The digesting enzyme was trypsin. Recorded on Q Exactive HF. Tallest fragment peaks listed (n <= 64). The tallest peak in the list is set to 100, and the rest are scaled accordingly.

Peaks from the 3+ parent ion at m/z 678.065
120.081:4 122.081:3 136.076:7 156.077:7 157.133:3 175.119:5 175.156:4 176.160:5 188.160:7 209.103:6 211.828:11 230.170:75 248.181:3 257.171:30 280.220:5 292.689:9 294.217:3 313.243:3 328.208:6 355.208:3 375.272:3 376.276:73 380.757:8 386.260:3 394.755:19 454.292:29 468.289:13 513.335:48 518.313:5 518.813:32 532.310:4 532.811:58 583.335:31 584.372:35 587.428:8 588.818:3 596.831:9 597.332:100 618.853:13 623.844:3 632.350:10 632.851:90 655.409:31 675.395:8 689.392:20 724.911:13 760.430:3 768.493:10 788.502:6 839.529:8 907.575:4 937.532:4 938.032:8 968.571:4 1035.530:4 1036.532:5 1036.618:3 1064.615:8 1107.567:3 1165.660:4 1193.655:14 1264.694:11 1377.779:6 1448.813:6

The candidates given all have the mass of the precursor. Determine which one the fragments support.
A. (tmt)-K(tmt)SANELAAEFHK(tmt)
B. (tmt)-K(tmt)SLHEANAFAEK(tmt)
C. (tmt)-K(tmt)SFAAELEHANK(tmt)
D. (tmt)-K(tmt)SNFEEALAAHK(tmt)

D: (tmt)-K(tmt)SNFEEALAAHK(tmt). b and y ions matched to peaks: 6 for A, 3 for B, 3 for C and 26 for D.

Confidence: firm
Annotated peaks: 120.081 is imm(F); 209.103 is AH internal; 230.170 is whole tag; 257.171 is y2++; 292.689 is y3++; 294.217 is b1++; 328.208 is y4++; 376.276 is y1; 394.755 is b3++; 468.289 is b4++; 513.335 is y2; 532.811 is b5++; 584.372 is y3; 587.428 is b1; 588.818 is b6-NH3++; 597.332 is b6++; 623.844 is b7-H2O++; 632.851 is b7++; 655.409 is y4; 689.392 is b8++; 724.911 is b9++; 760.430 is b10++; 768.493 is y5; 788.502 is b3; 839.529 is y6; 968.571 is y7; 1036.618 is a5; 1064.615 is b5; 1165.660 is a6; 1193.655 is b6; 1264.694 is b7; 1377.779 is b8; 1448.813 is b9